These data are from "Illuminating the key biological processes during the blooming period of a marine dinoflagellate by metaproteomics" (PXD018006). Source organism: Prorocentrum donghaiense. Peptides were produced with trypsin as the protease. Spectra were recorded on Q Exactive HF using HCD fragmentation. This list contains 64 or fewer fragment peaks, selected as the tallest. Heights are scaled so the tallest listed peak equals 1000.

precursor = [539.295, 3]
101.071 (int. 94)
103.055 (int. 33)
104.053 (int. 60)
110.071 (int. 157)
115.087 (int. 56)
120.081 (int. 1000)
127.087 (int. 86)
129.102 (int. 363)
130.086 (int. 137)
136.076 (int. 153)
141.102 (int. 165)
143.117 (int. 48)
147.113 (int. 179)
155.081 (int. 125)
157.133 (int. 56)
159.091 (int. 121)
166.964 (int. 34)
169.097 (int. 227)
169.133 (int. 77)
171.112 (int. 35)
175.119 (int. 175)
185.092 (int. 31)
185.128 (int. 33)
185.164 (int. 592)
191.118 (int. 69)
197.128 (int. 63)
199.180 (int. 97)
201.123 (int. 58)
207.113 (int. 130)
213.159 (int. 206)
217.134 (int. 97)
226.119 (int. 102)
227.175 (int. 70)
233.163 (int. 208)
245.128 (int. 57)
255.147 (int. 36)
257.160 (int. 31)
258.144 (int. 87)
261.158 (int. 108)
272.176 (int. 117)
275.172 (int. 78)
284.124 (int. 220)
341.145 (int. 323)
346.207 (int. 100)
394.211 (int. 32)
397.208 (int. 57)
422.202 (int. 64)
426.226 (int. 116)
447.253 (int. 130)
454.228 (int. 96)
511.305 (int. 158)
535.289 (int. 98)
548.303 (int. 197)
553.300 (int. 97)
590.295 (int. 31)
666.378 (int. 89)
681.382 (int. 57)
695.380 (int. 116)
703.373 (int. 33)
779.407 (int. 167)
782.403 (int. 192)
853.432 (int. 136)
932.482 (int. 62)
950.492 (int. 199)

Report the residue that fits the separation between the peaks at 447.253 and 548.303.
Observed 101.050, residue mass 101.048, matched to threonine (T).

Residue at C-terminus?
Lysine, written K.

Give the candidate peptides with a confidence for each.
#1 LVGPADLPASFTTAQK - 0.99

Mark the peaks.
101.071 → imm(Q)
120.081 → imm(F)
127.087 → internal GP-CO
129.102 → y1-H2O
130.086 → y1-NH3
141.102 → internal PA-CO
147.113 → y1
155.081 → internal GP
169.097 → internal PA
185.164 → a2
213.159 → b2
226.119 → internal GPA
257.160 → y2-H2O
258.144 → y2-NH3
275.172 → y2
284.124 → internal PAD
341.145 → internal GPAD
346.207 → y3
397.208 → internal PADL
447.253 → y4
535.289 → b6-H2O
548.303 → y5
553.300 → b6
666.378 → b7
695.380 → y6
782.403 → y7
853.432 → y8
932.482 → y9-H2O
950.492 → y9

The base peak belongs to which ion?
m/z 120.081 corresponds to imm(F), i.e. the immonium ion of phenylalanine.